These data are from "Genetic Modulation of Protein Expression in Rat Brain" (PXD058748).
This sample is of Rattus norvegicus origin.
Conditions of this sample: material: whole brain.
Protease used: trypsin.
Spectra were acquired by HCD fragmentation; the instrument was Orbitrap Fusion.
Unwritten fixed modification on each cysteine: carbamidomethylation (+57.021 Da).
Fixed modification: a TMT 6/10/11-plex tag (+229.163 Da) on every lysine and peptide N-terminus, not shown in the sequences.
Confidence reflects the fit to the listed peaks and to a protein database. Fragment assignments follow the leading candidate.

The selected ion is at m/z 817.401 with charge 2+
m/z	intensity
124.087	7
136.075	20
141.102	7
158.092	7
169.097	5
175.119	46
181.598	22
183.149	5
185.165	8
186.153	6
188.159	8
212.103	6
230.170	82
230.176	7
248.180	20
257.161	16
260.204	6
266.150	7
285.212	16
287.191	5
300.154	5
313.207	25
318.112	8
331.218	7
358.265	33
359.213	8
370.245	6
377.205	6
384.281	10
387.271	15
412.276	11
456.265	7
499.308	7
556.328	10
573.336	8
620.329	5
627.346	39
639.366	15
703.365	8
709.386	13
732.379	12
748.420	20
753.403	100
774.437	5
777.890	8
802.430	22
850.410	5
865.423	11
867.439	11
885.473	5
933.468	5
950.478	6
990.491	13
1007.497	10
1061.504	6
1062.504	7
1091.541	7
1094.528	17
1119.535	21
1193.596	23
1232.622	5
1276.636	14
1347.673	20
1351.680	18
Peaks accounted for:
y1+: 175.119
y3+: 387.271
y5+: 573.336
y7+: 867.439
b1+: 377.205
b4+: 620.329
y1-NH3+: 158.092
y2-NH3+: 257.161
y3-NH3+: 370.245
y7-NH3+: 850.410
y8-CH4SO+: 950.478
y9-CH4SO+: 1007.497
y10-CH4SO+: 1094.528
y11-CH4SO+: 1193.596
b2-CH4SO+: 412.276
b3-CH4SO+: 499.308
b4-CH4SO+: 556.328
b5-CH4SO+: 703.365
immonium Y: 136.075
whole tag: 230.170
Suggested sequence: M(ox)VSGM(ox)YMGELVR - 0.95
Formula: C66[13C]4H117N16[15N]O21S3
Intensity explained: 34%
Cleavages seen: 6 of 11
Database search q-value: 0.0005
Source protein: Hexokinase-1 (Hk1, P05708)
Taxon: Rattus norvegicus
Residues the ladder does not order: V2-G4, Y6-M7, G8-E9, L10-V11